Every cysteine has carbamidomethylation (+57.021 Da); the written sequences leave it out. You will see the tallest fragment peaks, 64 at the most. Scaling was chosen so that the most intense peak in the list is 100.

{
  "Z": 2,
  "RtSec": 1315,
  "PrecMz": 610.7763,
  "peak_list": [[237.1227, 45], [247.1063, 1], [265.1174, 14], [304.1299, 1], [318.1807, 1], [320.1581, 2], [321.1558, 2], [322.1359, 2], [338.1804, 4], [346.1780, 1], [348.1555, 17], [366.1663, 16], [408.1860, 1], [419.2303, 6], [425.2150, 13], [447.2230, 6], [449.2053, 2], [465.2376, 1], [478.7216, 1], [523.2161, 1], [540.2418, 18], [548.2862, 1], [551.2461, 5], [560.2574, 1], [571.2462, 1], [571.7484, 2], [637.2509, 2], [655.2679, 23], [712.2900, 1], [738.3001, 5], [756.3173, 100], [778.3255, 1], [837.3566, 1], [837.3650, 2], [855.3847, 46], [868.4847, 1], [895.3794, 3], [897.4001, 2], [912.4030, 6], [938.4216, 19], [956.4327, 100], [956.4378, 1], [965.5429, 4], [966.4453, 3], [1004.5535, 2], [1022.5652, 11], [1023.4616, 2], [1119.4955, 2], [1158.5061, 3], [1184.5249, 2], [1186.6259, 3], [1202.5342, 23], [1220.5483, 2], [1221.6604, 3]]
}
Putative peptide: TYTVTDDSYR [very high]
Modified residues: none; Calculated monoisotopic mass: 1219.5357 Da; Intensity explained: 82%; Backbone bonds with an ion: 8 of 9; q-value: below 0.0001; Residues whose order the peaks leave open: Y9-R10
Assigned peaks:
| m/z | ion |
|---|---|
| 237.1227 | a2 |
| 247.1063 | b2-H2O |
| 265.1174 | b2 |
| 321.1558 | y2-NH3 |
| 338.1804 | y2 |
| 348.1555 | b3-H2O |
| 366.1663 | b3 |
| 408.1860 | y3-NH3 |
| 425.2150 | y3 |
| 447.2230 | b4-H2O |
| 465.2376 | b4 |
| 478.7216 | y8(2+) |
| 523.2161 | y4-NH3 |
| 540.2418 | y4 |
| 551.2461 | y9-H2O(2+) |
| 560.2574 | y9(2+) |
| 655.2679 | y5 |
| 738.3001 | y6-H2O |
| 756.3173 | y6 |
| 778.3255 | b7-H2O |
| 855.3847 | y7 |
| 938.4216 | y8-H2O |
| 956.4327 | y8 |
| 1119.4955 | y9 |
| 1220.5483 | p |

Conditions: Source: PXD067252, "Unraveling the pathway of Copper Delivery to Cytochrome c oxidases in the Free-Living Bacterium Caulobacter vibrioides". The sample originates from Caulobacter vibrioides NA1000. Sample details: strain: NA1000; material: whole cells. Digested with trypsin. Instrument | timsTOF Pro.